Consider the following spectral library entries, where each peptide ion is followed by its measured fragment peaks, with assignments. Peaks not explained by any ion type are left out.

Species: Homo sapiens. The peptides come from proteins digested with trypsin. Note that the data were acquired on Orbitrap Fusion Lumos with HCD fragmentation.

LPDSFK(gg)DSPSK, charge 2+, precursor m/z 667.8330
mz[193.131] = 9 <b(2)-18>
mz[331.197] = 11 <y(3)>
mz[418.229] = 26 <y(4)>
mz[533.260] = 12 <y(5)>
mz[602.288] = 22 <y(10)-18^2>
mz[611.293] = 100 <y(10)^2>
mz[1009.504] = 21 <y(8)>
mz[1124.534] = 31 <y(9)>
mz[1221.569] = 12 <y(10)>
ID confidence: confident